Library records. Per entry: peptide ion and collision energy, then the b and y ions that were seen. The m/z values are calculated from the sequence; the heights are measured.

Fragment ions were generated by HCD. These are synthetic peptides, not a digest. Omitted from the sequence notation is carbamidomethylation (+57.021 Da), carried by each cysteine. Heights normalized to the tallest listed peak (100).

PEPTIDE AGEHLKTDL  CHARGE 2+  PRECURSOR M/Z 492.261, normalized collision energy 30
MZ=129.066|INT=17 "b2"
MZ=132.102|INT=20 "y1"
MZ=247.129|INT=31 "y2"
MZ=258.108|INT=7 "b3"
MZ=348.177|INT=6 "y3"
MZ=363.711|INT=54 "y6(2+)"
MZ=369.201|INT=10 "b7(2+)"
MZ=395.167|INT=29 "b4"
MZ=426.714|INT=100 "b8(2+)"
MZ=428.232|INT=26 "y7(2+)"
MZ=456.743|INT=21 "y8(2+)"
MZ=476.271|INT=23 "y4"
MZ=508.251|INT=36 "b5"
MZ=589.356|INT=24 "y5"
MZ=636.346|INT=15 "b6"
MZ=726.414|INT=29 "y6"
MZ=737.394|INT=11 "b7"
MZ=852.421|INT=16 "b8"
MZ=855.457|INT=8 "y7"

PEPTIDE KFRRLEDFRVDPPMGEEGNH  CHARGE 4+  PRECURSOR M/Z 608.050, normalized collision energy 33
MZ=156.077|INT=17 "y1"
MZ=416.904|INT=2 "b9(3+)"
MZ=473.267|INT=7 "b7(2+)"
MZ=484.201|INT=2 "y9(2+)"
MZ=488.269|INT=100 "b11(3+)"
MZ=642.248|INT=1 "y6"
MZ=731.899|INT=6 "b11(2+)"
MZ=967.394|INT=8 "y9"

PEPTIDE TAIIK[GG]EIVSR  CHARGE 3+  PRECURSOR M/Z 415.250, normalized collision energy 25
MZ=173.092|INT=64 "b2"
MZ=175.119|INT=9 "y1"
MZ=237.655|INT=4 "y4(2+)"
MZ=262.151|INT=35 "y2"
MZ=286.176|INT=28 "b3"
MZ=361.219|INT=100 "y3"
MZ=385.724|INT=3 "b6(2+)"
MZ=399.260|INT=9 "b4"
MZ=423.246|INT=49 "y6(2+)"
MZ=442.266|INT=2 "b7(2+)"
MZ=474.303|INT=47 "y4"
MZ=479.788|INT=67 "y7(2+)"
MZ=536.330|INT=66 "y8(2+)"
MZ=571.848|INT=10 "y9(2+)"
MZ=603.346|INT=59 "y5"
MZ=770.441|INT=15 "b6"
MZ=845.484|INT=38 "y6"
MZ=883.525|INT=3 "b7"
MZ=958.568|INT=6 "y7"

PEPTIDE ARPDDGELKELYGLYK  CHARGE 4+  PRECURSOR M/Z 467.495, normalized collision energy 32
MZ=147.113|INT=46 "y1"
MZ=228.146|INT=27 "b2"
MZ=240.644|INT=2 "y4(2+)"
MZ=278.130|INT=3 "b5(2+)"
MZ=306.640|INT=6 "b6(2+)"
MZ=310.176|INT=76 "y2"
MZ=322.176|INT=6 "y5(2+)"
MZ=371.162|INT=1 "b7(2+)"
MZ=423.260|INT=12 "y3"
MZ=440.225|INT=21 "b4"
MZ=480.282|INT=100 "y4"
MZ=491.751|INT=4 "b9(2+)"
MZ=507.287|INT=9 "y8(2+)"
MZ=555.252|INT=27 "b5"
MZ=556.273|INT=59 "b10(2+)"
MZ=563.829|INT=7 "y9(2+)"
MZ=599.312|INT=7 "y15(3+)"
MZ=612.274|INT=23 "b6"
MZ=612.815|INT=42 "b11(2+)"
MZ=628.350|INT=2 "y10(2+)"
MZ=643.345|INT=23 "y5"
MZ=656.861|INT=4 "y11(2+)"
MZ=694.346|INT=1 "b12(2+)"
MZ=741.316|INT=30 "b7"
MZ=756.429|INT=6 "y6"
MZ=854.400|INT=33 "b8"
MZ=885.472|INT=16 "y7"
MZ=982.495|INT=6 "b9"
MZ=1013.567|INT=3 "y8"

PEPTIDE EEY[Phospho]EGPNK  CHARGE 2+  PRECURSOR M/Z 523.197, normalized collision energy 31
MZ=147.113|INT=35 "y1"
MZ=261.156|INT=14 "y2"
MZ=358.208|INT=31 "y3"
MZ=415.230|INT=100 "y4"
MZ=544.273|INT=35 "y5"
MZ=787.302|INT=73 "y6"

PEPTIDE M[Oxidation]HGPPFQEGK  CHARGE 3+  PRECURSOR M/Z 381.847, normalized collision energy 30
MZ=147.113|INT=57 "y1"
MZ=171.565|INT=3 "b3(2+)"
MZ=204.134|INT=53 "y2"
MZ=220.092|INT=17 "b4(2+)"
MZ=268.618|INT=25 "b5(2+)"
MZ=285.102|INT=26 "b2"
MZ=333.177|INT=30 "y3"
MZ=342.123|INT=58 "b3"
MZ=439.176|INT=100 "b4"
MZ=461.235|INT=38 "y4"
MZ=536.229|INT=11 "b5"
MZ=608.304|INT=45 "y5"
MZ=683.297|INT=13 "b6"
MZ=705.357|INT=24 "y6"

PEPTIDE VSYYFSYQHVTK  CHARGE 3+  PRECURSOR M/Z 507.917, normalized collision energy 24
MZ=147.113|INT=5 "y1"
MZ=187.108|INT=31 "b2"
MZ=248.160|INT=10 "y2"
MZ=347.229|INT=4 "y3"
MZ=350.171|INT=3 "b3"
MZ=388.208|INT=3 "y6(2+)"
MZ=431.725|INT=8 "y7(2+)"
MZ=484.288|INT=10 "y4"
MZ=505.259|INT=42 "y8(2+)"
MZ=586.790|INT=57 "y9(2+)"
MZ=612.346|INT=8 "y5"
MZ=660.303|INT=2 "b5"
MZ=668.322|INT=79 "y10(2+)"
MZ=711.838|INT=100 "y11(2+)"
MZ=775.410|INT=12 "y6"
MZ=862.442|INT=32 "y7"
MZ=1009.510|INT=31 "y8"
MZ=1172.573|INT=8 "y9"
MZ=1175.516|INT=2 "b9"